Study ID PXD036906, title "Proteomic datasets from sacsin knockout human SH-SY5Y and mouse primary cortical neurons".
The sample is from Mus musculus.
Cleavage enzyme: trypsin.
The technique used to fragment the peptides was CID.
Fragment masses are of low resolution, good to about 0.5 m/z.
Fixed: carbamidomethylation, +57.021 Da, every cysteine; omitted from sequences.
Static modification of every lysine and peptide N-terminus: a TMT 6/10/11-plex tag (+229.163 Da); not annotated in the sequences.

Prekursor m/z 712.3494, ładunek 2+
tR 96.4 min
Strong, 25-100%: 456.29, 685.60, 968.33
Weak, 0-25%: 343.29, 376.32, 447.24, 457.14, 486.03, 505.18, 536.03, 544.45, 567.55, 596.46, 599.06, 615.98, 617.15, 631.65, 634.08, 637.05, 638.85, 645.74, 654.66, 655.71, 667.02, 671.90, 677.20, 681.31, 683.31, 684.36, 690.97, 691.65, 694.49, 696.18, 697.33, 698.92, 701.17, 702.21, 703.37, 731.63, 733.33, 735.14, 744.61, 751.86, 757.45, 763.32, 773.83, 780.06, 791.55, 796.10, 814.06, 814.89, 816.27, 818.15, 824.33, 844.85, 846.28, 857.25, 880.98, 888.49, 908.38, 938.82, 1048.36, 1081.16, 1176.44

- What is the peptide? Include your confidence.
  {"IIPGFMCQGGD": "secure"}

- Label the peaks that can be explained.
  y(9) 968.33, b(2) 456.29, p-H2O²⁺ 703.37, b(6) 888.49, y(4) 376.32, y(5) 536.03, b(5) 757.45, b(1) 343.29, b(2)+i 457.14

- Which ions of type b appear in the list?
  b1, b2, b5 and b6.